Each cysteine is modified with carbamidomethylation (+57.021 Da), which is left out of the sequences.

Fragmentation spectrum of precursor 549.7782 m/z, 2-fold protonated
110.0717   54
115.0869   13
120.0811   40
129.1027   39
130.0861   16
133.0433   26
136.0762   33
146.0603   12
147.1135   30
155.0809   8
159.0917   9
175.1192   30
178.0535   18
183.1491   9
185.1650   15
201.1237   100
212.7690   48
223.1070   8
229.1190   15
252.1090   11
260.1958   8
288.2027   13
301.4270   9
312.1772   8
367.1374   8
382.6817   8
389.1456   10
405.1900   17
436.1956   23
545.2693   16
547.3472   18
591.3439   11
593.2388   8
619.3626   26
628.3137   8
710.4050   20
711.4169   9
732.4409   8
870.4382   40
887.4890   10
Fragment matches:
- y1, 147.1135
- y2, 260.1958
- y5, 547.3472
- y6, 710.4050
- y7, 870.4382
- b2, 229.1190
- b3, 389.1456
- y1-18, 129.1027
- y1-17, 130.0861
- a2, 201.1237
- imm(C(cam)), 133.0433
- imm(Y), 136.0762
Assignment: DICYTSVLK - almost certain, 99%
Molecular formula: C48H79N11O16S
Share of listed intensity explained: 44%
Bond coverage: 5 of 8
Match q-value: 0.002
Neutral mass: 1097.542 Da

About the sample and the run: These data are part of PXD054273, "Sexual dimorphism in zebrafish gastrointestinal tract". Material from Danio rerio was analysed. Experimental condition: material: gastrointestinal tract. Digestion protease: trypsin. Fragmentation: HCD; instrument: Q Exactive HF.